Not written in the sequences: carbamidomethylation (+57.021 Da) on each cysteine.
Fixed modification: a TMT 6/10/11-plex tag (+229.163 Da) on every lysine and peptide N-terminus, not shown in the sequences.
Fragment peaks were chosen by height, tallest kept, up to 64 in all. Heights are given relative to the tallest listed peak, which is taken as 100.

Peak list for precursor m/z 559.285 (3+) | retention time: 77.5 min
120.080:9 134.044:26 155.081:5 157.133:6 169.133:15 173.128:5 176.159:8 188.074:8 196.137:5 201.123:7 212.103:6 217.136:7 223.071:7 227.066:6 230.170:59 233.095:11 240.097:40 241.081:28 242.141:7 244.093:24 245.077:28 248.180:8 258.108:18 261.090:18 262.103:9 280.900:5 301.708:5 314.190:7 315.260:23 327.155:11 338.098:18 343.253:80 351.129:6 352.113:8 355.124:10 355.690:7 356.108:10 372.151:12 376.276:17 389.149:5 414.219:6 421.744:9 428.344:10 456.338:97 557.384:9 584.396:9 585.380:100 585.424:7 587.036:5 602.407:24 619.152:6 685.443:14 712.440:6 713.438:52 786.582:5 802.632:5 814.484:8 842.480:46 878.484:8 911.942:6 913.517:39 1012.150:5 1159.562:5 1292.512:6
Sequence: LLEQEALMEQQD
Est. probability: 99%
Also possible: none close
Molecular formula: C68[13C]4H119N16[15N]O26S; Calculated monoisotopic mass: 1674.8337 Da; Backbone bonds with an ion: 8 of 11; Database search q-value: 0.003; Species: Homo sapiens; Precursor neutral mass: 1674.833 Da; Cleavage: one end was not made by the enzyme; Residues the ladder does not order: L7-Q10
Matched peaks: {"y1": 134.044, "cleaved tag": 230.170, "internal-ME-CO": 233.095, "internal-EQ-H2O": 240.097, "y2-H2O": 244.093, "y2-NH3": 245.077, "internal-EQ": 258.108, "internal-ME": 261.090, "y2": 262.103, "a1": 315.260, "b1": 343.253, "y3-H2O": 372.151, "internal-MEQ": 389.149, "a2": 428.344, "b2": 456.338, "a3": 557.384, "b3": 585.380, "a4": 685.443, "b4": 713.438, "a5": 814.484, "b5": 842.480, "b6": 913.517}

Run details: Sample origin: Homo sapiens. The sample: strain: KKU-213; material: biliary tract cancer cells; extract: IMAC phosphopeptide enrichment. Digest: trypsin. The spectra were recorded on Q Exactive.